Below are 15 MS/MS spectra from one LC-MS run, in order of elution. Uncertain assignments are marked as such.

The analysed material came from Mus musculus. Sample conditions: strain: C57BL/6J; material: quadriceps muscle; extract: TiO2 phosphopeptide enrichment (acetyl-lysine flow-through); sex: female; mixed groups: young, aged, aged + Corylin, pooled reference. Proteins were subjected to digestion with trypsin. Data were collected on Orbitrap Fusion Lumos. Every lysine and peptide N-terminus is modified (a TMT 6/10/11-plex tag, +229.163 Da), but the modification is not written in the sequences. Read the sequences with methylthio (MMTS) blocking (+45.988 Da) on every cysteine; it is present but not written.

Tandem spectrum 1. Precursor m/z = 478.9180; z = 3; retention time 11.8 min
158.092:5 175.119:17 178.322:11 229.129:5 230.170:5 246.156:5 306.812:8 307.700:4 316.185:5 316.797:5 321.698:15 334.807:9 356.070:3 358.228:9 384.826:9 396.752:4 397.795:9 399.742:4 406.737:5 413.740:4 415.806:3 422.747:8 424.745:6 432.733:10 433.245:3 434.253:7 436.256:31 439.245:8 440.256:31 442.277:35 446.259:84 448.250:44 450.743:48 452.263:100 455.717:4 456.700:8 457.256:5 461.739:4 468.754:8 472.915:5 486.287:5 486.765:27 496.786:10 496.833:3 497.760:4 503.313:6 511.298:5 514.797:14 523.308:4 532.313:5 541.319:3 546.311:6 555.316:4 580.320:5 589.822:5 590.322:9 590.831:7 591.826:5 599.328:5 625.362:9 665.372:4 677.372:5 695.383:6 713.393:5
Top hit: QQRPSS[+79.9663]PVAR
Confidence: 98%
Lower-ranked matches: none
PTMs: phosphorylation on S6
Protein's organism: Mus musculus
Identified fragments:
y1-NH3	158.092
y1	175.119
y2-NH3	229.129
tag ion	230.170
y2	246.156
b3(2+)	321.698
b1	358.228
b5(2+)	413.740
y4	442.277
precursor-H3PO4(3+)	446.259
b6-H3PO4(2+)	448.250
precursor-H2O(3+)	472.915
b2	486.287
y5-H3PO4	511.298
b8-H3PO4(2+)	546.311
b3-NH3	625.362
y7-H3PO4	695.383

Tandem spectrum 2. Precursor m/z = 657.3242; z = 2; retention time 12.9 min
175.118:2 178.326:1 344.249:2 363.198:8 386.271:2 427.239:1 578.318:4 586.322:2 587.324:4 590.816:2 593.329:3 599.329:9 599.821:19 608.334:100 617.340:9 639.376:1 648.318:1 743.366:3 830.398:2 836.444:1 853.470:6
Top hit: RS[+79.9663]PSVDSTR
Confidence: 70%
Lower-ranked matches: RSPS[+79.9663]VDSTR (30%)
Protein's organism: Mus musculus
Identified fragments under the best match:
y1	175.118
y3	363.198
b1	386.271
b6-H3PO4(2+)	427.239
precursor-H3PO4(2+)	608.334
b4-H3PO4	639.376
precursor-H2O(2+)	648.318
y7-H2O	743.366
y8-H3PO4	830.398
b6-H3PO4	853.470

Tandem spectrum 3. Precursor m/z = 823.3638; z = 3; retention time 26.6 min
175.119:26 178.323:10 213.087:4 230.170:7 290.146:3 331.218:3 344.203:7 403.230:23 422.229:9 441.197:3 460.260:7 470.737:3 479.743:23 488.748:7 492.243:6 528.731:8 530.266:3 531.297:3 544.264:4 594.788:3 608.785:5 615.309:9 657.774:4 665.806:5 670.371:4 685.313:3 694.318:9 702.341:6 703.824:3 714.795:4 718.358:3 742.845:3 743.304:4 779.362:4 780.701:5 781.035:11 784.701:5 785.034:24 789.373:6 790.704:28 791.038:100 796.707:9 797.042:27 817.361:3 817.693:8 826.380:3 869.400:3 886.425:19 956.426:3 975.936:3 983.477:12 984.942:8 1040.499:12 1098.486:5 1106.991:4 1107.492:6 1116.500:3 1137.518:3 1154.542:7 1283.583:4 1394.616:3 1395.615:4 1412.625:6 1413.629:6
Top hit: TEARS[+79.9663]SDEENGPPSSPDLDR
Confidence: 50%
Lower-ranked matches: TEARSS[+79.9663]DEENGPPSSPDLDR (50%)
Protein's organism: Mus musculus
Identified fragments under the best match:
y1	175.119
internal PD	213.087
tag ion	230.170
y2	290.146
b1	331.218
b4(2+)	344.203
y3	403.230
b6-H3PO4(2+)	422.229
internal PDLD	441.197
b2	460.260
b7-H3PO4(2+)	479.743
y9(2+)	492.243
b7(2+)	528.731
b3	531.297
b8-H3PO4(2+)	544.264
b9-H3PO4(2+)	608.785
y5	615.309
b9(2+)	657.774
b10-H3PO4(2+)	665.806
b4-NH3	670.371
y6-NH3	685.313
b11-H3PO4(2+)	694.318
y6	702.341
b10(2+)	714.795
b12-H3PO4(2+)	742.845
b11(2+)	743.304
y7	789.373
precursor-H3PO4(3+)	790.704
precursor-H2O(3+)	817.361
precursor-NH3(3+)	817.693
y8-NH3	869.400
y8	886.425
y9	983.477
y10	1040.499
y11-NH3	1137.518
y11	1154.542
y12	1283.583
y13-H2O	1394.616
y13-H2O M+1	1395.615
y13	1412.625
y13 M+1	1413.629

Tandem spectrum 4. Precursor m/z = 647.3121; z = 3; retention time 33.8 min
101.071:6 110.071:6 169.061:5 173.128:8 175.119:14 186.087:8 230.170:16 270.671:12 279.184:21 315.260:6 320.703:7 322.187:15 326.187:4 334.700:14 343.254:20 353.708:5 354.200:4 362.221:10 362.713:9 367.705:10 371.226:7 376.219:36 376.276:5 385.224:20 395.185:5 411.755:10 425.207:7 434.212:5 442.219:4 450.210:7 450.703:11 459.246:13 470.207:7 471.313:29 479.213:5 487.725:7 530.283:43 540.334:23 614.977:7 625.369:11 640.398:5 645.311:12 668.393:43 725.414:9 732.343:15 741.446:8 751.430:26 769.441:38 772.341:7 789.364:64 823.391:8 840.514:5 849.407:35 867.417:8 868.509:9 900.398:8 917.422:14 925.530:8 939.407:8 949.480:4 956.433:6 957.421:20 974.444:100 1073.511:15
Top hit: IQS[+79.9663]QTVGQGSDAHFR
Confidence: 99%
Lower-ranked matches: none
PTMs: phosphorylation on S3
Protein's organism: Mus musculus
Identified fragments:
imm Q	101.071
imm H	110.071
y1	175.119
internal GQ	186.087
tag ion	230.170
a1	315.260
y2	322.187
b1	343.254
y7(2+)	395.185
y3-NH3	442.219
y8-H2O(2+)	450.210
y8-NH3(2+)	450.703
y3	459.246
b2	471.313
y9-NH3(2+)	479.213
y9(2+)	487.725
y4	530.283
b3-H3PO4	540.334
y5	645.311
b4-H3PO4	668.393
y6	732.343
b5-H3PO4	769.441
y7-NH3	772.341
y7	789.364
b5-H2O	849.407
b5	867.417
b6-H3PO4	868.509
y8-NH3	900.398
y8	917.422
b7-H3PO4	925.530
y9-H2O	956.433
y9-NH3	957.421
y9	974.444
y10	1073.511

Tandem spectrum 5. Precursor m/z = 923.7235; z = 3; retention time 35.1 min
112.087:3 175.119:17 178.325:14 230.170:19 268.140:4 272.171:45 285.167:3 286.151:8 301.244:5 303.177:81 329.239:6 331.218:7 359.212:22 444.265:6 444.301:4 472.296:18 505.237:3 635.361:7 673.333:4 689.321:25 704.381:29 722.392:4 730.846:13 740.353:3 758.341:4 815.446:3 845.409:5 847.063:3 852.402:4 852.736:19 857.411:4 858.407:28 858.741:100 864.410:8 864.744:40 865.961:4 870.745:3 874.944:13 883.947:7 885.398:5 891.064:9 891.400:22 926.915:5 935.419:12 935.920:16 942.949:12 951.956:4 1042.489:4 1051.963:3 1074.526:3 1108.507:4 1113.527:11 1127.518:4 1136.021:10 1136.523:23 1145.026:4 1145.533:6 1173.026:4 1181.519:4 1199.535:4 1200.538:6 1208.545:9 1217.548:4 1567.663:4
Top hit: ELYS[+79.9663]PSGERDDAGQVS[+79.9663]PSSDQR
Confidence: 75%
Lower-ranked matches: ELYSPS[+79.9663]GERDDAGQVS[+79.9663]PSSDQR (25%)
Protein's organism: Mus musculus
Identified fragments under the best match:
imm R-NH3	112.087
y1	175.119
tag ion	230.170
y2-H2O	285.167
y2-NH3	286.151
y2	303.177
a1	331.218
b1	359.212
a2	444.301
b2	472.296
y4	505.237
b3	635.361
b10-H3PO4(2+)	673.333
y6	689.321
b4-H3PO4	704.381
b11-H3PO4(2+)	730.846
y7-H3PO4	758.341
y8-H3PO4	857.411
precursor-H3PO4(3+)	891.064
precursor-H3PO4(3+) M+1	891.400
y18-H3PO4(2+)	935.419
y18-H3PO4(2+) M+1	935.920
y10-H3PO4	1042.489
b8-H3PO4	1074.526
y11-H3PO4	1113.527

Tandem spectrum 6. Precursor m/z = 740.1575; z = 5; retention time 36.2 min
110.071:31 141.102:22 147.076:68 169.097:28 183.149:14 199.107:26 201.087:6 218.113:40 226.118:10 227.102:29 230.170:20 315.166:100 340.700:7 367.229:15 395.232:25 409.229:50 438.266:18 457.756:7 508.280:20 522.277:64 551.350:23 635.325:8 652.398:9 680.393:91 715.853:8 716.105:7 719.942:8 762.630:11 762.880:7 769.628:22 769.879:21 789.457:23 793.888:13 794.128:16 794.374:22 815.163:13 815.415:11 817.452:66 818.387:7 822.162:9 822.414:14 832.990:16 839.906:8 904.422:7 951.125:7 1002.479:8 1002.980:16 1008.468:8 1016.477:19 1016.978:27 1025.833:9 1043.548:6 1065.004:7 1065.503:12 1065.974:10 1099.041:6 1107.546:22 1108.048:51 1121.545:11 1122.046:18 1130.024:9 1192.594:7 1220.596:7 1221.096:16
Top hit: HALEHPEPESEQNGLERPGSGRET[+79.9663]PQPIPAQ
Confidence: 55%
Lower-ranked matches: HALEHPEPES[+79.9663]EQNGLERPGSGRETPQPIPAQ (25%); HALEHPEPESEQNGLERPGS[+79.9663]GRETPQPIPAQ (10%)
Protein's organism: Mus musculus
Identified fragments under the best match:
imm H	110.071
internal PA-CO	141.102
y1	147.076
internal PA	169.097
internal PE-CO	199.107
y2-NH3	201.087
y2	218.113
internal PQ	226.118
internal PE	227.102
tag ion	230.170
y3	315.166
b4(2+)	340.700
b1	367.229
b5(2+)	409.229
b2	438.266
b6(2+)	457.756
y5-NH3	508.280
b7(2+)	522.277
b3	551.350
b9(2+)	635.325
a4	652.398
b4	680.393
a5	789.457
b5	817.452
b7	1043.548

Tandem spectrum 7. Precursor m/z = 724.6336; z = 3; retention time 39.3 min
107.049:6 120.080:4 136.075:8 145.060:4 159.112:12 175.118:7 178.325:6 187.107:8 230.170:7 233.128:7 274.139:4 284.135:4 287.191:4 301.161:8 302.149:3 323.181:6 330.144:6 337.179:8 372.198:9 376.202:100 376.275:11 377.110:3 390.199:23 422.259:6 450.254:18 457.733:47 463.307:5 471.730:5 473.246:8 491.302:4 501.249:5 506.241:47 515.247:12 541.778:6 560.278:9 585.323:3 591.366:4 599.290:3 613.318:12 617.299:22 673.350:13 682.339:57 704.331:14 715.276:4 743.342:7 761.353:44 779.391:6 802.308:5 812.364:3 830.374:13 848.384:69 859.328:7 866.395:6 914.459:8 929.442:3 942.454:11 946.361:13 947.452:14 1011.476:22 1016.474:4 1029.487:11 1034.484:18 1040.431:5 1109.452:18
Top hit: GYYS[+79.9663]PYSVSGSGSTAGS[+79.9663]R
Confidence: 95%
Lower-ranked matches: none
PTMs: phosphorylation on S4 and phosphorylation on S17
Protein's organism: Mus musculus
Identified fragments:
imm Y	136.075
internal SG	145.060
internal SV-CO	159.112
y1	175.118
internal SV	187.107
tag ion	230.170
internal SVS	274.139
b1	287.191
y3-H3PO4	301.161
y4-H3PO4	372.198
a2	422.259
b2	450.254
y5-H3PO4	473.246
y6-H3PO4	560.278
a3	585.323
b3	613.318
y7-H3PO4	617.299
b4-H3PO4	682.339
y8-H3PO4	704.331
y7	715.276
y9-H3PO4	761.353
b5-H3PO4	779.391
y8	802.308
y10-H3PO4	848.384
y9	859.328
b6-H3PO4	942.454
y10	946.361
y11-H3PO4	947.452
b7-H3PO4	1029.487
y12-H3PO4	1034.484
b6	1040.431
b7-H2O	1109.452

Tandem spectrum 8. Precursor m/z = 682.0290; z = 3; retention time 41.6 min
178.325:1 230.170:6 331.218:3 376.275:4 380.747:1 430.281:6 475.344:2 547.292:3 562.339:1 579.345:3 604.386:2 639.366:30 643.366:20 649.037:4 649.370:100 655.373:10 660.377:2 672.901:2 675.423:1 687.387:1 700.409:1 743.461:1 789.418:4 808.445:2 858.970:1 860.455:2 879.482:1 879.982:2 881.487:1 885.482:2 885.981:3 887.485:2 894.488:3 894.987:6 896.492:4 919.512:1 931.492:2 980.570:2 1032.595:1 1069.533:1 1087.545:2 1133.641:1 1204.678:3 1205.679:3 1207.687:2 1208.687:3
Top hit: TSELEAASS[+79.9663]VREVK
Confidence: 50%
Lower-ranked matches: TSELEAAS[+79.9663]SVREVK (45%)
Protein's organism: Mus musculus
Identified fragments under the best match:
tag ion	230.170
b1	331.218
y1	376.275
y4(2+)	380.747
y5(2+)	430.281
y2	475.344
b3	547.292
y9-H3PO4(2+)	579.345
y3	604.386
precursor-H3PO4(3+)	649.370
b4	660.377
y11-H3PO4(2+)	700.409
y4-NH3	743.461
b5	789.418
y13-H3PO4(2+)	808.445
b6	860.455
b7	931.492
b9-H3PO4	1087.545

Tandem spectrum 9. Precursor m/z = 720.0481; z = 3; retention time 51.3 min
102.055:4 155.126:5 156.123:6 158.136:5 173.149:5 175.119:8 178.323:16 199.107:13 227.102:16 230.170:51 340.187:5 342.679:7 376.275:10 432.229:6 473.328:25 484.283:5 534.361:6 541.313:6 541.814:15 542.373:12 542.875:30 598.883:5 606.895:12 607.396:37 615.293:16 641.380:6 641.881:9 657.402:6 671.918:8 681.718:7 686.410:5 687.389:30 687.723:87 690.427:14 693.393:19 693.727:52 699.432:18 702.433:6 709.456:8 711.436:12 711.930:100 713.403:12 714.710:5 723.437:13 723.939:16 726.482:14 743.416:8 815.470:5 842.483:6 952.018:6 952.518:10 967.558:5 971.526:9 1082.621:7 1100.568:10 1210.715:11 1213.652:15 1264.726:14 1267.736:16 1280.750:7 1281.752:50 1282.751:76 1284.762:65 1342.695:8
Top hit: SDGGS[+79.9663]PIQGYIIEKR
Confidence: 60%
Lower-ranked matches: none
Identified fragments:
imm E	102.055
y1	175.119
tag ion	230.170
b2	432.229
b5-H3PO4	615.293
precursor-H3PO4(3+)	687.389
y10(2+)	723.437
y10(2+) M+1	723.939

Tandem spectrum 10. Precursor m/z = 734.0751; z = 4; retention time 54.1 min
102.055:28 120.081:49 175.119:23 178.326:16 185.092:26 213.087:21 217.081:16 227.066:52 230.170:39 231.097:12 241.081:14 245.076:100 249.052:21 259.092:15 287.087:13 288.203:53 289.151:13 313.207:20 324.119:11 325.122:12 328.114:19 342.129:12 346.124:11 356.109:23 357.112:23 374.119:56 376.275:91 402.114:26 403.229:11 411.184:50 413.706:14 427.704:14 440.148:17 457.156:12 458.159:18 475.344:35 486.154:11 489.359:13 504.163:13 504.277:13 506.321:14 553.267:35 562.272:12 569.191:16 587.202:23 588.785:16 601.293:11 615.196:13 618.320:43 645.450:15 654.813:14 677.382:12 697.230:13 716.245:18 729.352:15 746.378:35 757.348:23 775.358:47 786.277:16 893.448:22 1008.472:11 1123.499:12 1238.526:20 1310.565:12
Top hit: T[+79.9663]PPST[+79.9663]PPATANLSADDDFQNTDLR
Confidence: 55%
Lower-ranked matches: T[+79.9663]PPS[+79.9663]TPPATANLSADDDFQNTDLR (40%)
Protein's organism: Mus musculus
Identified fragments under the best match:
imm F	120.081
y1	175.119
tag ion	230.170
y2	288.203
y3	403.229
b1	411.184
y4	504.277
y5-NH3	601.293
y5	618.320
y6-NH3	729.352
y6	746.378
b5-H3PO4	775.358
y7	893.448
y8	1008.472
y9	1123.499
y10	1238.526
b10	1310.565

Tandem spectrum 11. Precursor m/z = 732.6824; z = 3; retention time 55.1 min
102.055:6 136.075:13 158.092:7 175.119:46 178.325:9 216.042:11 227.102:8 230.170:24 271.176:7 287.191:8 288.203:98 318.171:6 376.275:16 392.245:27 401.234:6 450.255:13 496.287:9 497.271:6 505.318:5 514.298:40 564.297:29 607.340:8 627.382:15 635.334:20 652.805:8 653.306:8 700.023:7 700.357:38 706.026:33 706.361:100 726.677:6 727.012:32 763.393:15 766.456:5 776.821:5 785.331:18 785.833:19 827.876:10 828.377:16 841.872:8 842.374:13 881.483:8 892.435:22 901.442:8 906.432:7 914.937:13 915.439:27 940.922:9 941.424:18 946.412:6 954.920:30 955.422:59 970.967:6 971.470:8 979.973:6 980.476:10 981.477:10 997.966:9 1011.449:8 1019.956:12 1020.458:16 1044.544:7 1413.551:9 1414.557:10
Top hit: GYNAQEY[+79.9663]YDRIPELR
Confidence: 90%
Lower-ranked matches: GYNAQEYY[+79.9663]DRIPELR (10%)
PTMs: phosphorylation on Y7
Identified fragments under the best match:
imm E	102.055
imm Y	136.075
y1-NH3	158.092
y1	175.119
imm Y(ph)	216.042
internal PE	227.102
tag ion	230.170
y2-NH3	271.176
b1	287.191
y2	288.203
y6(2+)	392.245
b2	450.255
y4-H2O	496.287
y4-NH3	497.271
y4	514.298
b3	564.297
a4	607.340
y5	627.382
b4	635.334
y9(2+)	652.805
y9(2+) M+1	653.306
precursor-H3PO4(3+)	700.023
precursor-H2O(3+)	726.677
precursor-NH3(3+)	727.012
b5	763.393
y6-NH3	766.456
b10-NH3(2+)	776.821
b10(2+)	785.331
b10(2+) M+1	785.833
b11(2+)	841.872
b11(2+) M+1	842.374
y7-NH3	881.483
b6	892.435
b13-NH3(2+)	946.412
b13(2+)	954.920
y14(2+)	955.422
y8-NH3	1044.544
b9	1413.551
b9 M+1	1414.557

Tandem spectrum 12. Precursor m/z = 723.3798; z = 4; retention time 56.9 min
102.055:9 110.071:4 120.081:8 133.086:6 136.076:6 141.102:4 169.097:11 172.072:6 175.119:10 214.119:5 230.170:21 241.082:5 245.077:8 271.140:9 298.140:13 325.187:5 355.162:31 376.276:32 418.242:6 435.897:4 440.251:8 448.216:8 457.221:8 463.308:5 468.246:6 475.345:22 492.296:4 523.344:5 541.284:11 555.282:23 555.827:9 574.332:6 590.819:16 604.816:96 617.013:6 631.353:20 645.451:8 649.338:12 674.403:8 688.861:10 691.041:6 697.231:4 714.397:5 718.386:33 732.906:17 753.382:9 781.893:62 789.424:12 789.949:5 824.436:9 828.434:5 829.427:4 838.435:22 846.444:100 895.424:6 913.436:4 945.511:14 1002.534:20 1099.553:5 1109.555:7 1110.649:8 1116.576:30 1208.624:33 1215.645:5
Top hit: ARSS[+79.9663]TTPVVPAEGLVNGVGASGGVSGVR
Confidence: 40%
Lower-ranked matches: ARS[+79.9663]STTPVVPAEGLVNGVGASGGVSGVR (30%); ARSSTT[+79.9663]PVVPAEGLVNGVGASGGVSGVR (20%); ARSST[+79.9663]TPVVPAEGLVNGVGASGGVSGVR (10%)
Identified fragments under the best match:
imm E	102.055
internal PA-CO	141.102
internal PA	169.097
internal NG	172.072
y1	175.119
internal VN	214.119
tag ion	230.170
internal VNG	271.140
internal PAE	298.140
internal PAEG	355.162
y4	418.242
b6-H2O(2+)	448.216
b6(2+)	457.221
internal PAEGL	468.246
b8(2+)	555.282
b9-H3PO4(2+)	555.827
y6	574.332
b9(2+)	604.816
y7	631.353
b11(2+)	688.861
y8	718.386
b13-H3PO4(2+)	732.906
b12(2+)	753.382
b13(2+)	781.893
y9	789.424
y10-H2O	828.434
b14(2+)	838.435
y10	846.444
b6-H2O	895.424
b6	913.436
y11	945.511
y12	1002.534
y13-NH3	1099.553
b8	1109.555
b9-H3PO4	1110.649
y13	1116.576
b9	1208.624
y14	1215.645

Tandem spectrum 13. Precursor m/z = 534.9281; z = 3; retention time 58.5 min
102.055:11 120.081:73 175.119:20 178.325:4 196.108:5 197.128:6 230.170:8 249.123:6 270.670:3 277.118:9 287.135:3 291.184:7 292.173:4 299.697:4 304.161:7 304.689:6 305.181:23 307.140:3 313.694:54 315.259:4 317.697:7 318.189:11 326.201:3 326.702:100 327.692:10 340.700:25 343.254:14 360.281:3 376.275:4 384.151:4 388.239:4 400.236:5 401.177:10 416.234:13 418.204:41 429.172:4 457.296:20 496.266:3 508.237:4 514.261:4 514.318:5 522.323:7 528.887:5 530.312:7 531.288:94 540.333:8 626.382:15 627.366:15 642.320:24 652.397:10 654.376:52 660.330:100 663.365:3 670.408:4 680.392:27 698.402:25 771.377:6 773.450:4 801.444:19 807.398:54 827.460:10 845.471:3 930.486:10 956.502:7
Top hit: INT[+79.9663]SAFELNER
Confidence: 90%
Lower-ranked matches: INTS[+79.9663]AFELNER (10%)
PTMs: phosphorylation on T3
Protein's organism: Mus musculus
Identified fragments under the best match:
imm E	102.055
imm F	120.081
y1	175.119
tag ion	230.170
internal FE-CO	249.123
internal FE	277.118
y2-NH3	287.135
y2	304.161
a1	315.259
b1	343.254
y3-NH3	401.177
y3	418.204
b2	457.296
y4-NH3	514.261
y4	531.288
b3-H3PO4	540.333
b4-H3PO4	627.366
y5-H2O	642.320
y5	660.330
b5-H3PO4	698.402
y6	807.398
b6-H3PO4	845.471

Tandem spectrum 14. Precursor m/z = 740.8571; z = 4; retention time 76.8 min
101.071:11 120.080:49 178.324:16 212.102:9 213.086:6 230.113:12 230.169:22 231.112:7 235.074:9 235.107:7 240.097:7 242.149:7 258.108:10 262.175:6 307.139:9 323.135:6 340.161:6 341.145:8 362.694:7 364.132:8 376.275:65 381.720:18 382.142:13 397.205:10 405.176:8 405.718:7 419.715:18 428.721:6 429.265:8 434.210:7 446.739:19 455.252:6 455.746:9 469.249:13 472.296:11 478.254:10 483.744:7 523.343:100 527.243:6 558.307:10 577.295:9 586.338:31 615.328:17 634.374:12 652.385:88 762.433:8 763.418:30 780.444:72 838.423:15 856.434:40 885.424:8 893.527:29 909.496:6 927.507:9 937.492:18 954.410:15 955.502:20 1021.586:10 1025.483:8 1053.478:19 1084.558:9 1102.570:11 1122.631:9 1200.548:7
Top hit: IEGGS[+79.9663]SNVFSM[+15.9949]FEQTQIQEFK
Confidence: 65%
Lower-ranked matches: IEGGSS[+79.9663]NVFSM[+15.9949]FEQTQIQEFK (30%)
Identified fragments under the best match:
imm Q	101.071
imm F	120.080
internal QT-H2O	212.102
internal QT	230.113
tag ion	230.169
internal SM[+15.9949]	235.074
internal FS	235.107
internal EQ-H2O	240.097
internal QI	242.149
internal EQ	258.108
y2(2+)	262.175
internal FSM[+15.9949]-H2O	364.132
y1	376.275
y4-H2O(2+)	381.720
internal FSM[+15.9949]	382.142
internal FEQ	405.176
b2	472.296
y2	523.343
b4	586.338
y3-H2O	634.374
y3	652.385
y4-H2O	762.433
y4-NH3	763.418
y4	780.444
b7-H3PO4	856.434
y5	893.527
b7	954.410
b8-H3PO4	955.502
y6	1021.586
a8	1025.483
b8	1053.478
b9-H3PO4	1102.570
y7	1122.631
b9	1200.548

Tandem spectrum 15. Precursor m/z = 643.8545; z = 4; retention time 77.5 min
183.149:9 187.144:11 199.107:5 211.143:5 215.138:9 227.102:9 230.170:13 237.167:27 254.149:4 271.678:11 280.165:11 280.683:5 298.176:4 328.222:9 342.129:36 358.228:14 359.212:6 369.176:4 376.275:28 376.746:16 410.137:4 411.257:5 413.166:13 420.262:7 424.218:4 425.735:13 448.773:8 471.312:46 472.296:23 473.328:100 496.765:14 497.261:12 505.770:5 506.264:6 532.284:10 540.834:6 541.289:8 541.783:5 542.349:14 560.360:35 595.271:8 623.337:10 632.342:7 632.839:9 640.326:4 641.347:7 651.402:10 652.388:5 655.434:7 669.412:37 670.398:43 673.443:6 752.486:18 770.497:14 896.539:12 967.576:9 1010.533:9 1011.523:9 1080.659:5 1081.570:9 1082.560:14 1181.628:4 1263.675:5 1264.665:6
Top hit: QIPTPEDAVTILAGSPLS[+79.9663]PK
Confidence: 80%
Lower-ranked matches: QIPTPEDAVTILAGS[+79.9663]PLSPK (15%)
Protein's organism: Mus musculus
Identified fragments under the best match:
internal IP-CO	183.149
internal TI-CO	187.144
internal PT	199.107
internal IP	211.143
internal TI	215.138
internal PE	227.102
tag ion	230.170
y2(2+)	237.167
y3-H3PO4(2+)	271.678
internal SPL-H2O	280.165
internal SPL	298.176
y4-H3PO4(2+)	328.222
internal PED	342.129
b1	358.228
y1	376.275
y5-H3PO4(2+)	376.746
internal PEDA	413.166
y6-H3PO4(2+)	420.262
y5(2+)	425.735
y7-H3PO4(2+)	448.773
b2	471.312
y2	473.328
y9-H3PO4(2+)	540.834
y3-H3PO4	542.349
y3	640.326
b4-H2O	651.402
b4-NH3	652.388
y4-H3PO4	655.434
b4	669.412
y5-H3PO4	752.486
y7-H3PO4	896.539
y8-H3PO4	967.576
b7	1010.533
y9-H3PO4	1080.659
b8	1081.570
b10-H2O	1263.675
b10-NH3	1264.665